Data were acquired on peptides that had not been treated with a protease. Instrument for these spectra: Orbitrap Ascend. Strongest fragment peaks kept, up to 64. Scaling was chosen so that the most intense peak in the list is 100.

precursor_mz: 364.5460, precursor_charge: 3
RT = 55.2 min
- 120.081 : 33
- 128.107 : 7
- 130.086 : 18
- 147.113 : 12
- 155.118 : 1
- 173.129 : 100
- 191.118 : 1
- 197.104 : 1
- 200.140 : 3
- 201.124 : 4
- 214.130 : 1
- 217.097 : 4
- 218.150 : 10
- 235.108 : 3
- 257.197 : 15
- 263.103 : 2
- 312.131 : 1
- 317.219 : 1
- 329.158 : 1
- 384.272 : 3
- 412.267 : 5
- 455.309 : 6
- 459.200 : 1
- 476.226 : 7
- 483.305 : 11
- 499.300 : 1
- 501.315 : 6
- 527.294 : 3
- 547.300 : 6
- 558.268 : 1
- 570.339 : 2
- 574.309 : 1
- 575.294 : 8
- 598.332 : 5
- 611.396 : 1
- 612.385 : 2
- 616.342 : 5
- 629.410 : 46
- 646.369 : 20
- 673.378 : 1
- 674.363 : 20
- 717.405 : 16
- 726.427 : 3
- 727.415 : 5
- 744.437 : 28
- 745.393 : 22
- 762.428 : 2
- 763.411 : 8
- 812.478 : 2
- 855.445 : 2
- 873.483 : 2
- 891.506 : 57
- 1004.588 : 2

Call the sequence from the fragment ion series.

From precursor m/z 364.5460 and charge 3+, the neutral mass comes to 1090.616 Da.

From the C-terminus, the y series, with water plus one proton (19.018) as its origin:
y1 147.113: +128.095 = K
y2 218.150: +71.037 = A
y3 317.219: +99.069 = V
y(n) 629.410: +312.191 = maybe R + R
y(n) 744.437: +115.027 = D
y(n) 891.506: +147.069 = F
y(n) 1004.588: +113.082 = L/I
Spacing between the final y ion and MH+: 87.04 = S

Sequence with mass gaps: SLFD(312.191 Da)VAK. Leu and Ile weigh the same, so both are written L.

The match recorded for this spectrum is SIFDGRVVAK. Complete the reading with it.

312.191: GRV, 312.191 by calculation
The peptide's calculated mass is 1090.613 Da.

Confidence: 0.99
Fragment ions: 120.08 imm. F | 130.09 y1-NH3 | 147.11 y1 | 173.13 a2 | 200.14 y2-H2O | 201.12 b2 | 214.13 GR internal | 218.15 y2 | 235.11 FD-CO internal | 263.10 FD internal | 317.22 y3 | 329.16 DGR internal | 412.27 GRVV internal | 476.23 FDGR internal | 612.39 y6-NH3 | 629.41 y6 | 726.43 y7-H2O | 727.42 y7-NH3 | 744.44 y7 | 891.51 y8 | 1004.59 y9